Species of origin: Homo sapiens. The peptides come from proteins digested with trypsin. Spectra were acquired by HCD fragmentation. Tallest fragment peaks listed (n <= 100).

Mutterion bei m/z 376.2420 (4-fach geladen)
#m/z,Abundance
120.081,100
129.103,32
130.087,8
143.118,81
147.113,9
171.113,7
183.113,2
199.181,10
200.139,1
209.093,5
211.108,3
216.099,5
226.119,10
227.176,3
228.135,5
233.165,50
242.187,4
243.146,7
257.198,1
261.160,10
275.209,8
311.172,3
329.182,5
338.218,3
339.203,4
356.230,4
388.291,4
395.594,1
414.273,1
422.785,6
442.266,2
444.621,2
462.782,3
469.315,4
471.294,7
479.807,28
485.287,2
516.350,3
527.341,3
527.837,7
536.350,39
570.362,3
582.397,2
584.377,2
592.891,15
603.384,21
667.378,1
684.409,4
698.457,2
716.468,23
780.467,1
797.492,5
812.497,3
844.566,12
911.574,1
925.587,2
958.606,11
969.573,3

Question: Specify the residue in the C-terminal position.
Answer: Lysine, written K.

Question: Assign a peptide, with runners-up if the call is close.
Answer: GIFLINKLSQIKK 99%

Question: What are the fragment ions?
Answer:
120.081,F immonium
129.103,y1-H2O+
130.087,y1-NH3+
143.118,a2+
147.113,y1+
171.113,b2+
199.181,internal LI-CO
200.139,internal IN-CO
216.099,internal SQ
227.176,internal LI
228.135,internal IN
233.165,internal IF-CO
242.187,internal KL
243.146,internal NK
257.198,y2-H2O+
261.160,internal IF
275.209,y2+
311.172,internal LSQ-H2O
329.182,internal LSQ
356.230,internal INK
388.291,y3+
395.594,y10+++
414.273,y7-NH3++
422.785,y7++
442.266,internal LSQI
444.621,y11+++
469.315,internal LINK
471.294,y8-NH3++
479.807,y8++
516.350,y4+
527.341,y9-H2O++
527.837,y9-NH3++
536.350,y9++
584.377,y10-NH3++
592.891,y10++
603.384,y5+
698.457,y6-H2O+
716.468,y6+
844.566,y7+
958.606,y8+
969.573,b9-NH3+

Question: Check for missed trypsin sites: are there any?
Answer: The missed-cleavage count is 2, with no cut after K7 and K12.

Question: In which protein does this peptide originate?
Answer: Polyglutamylase complex subunit TTLL1 (TTLL1, O95922), residues 147 to 159.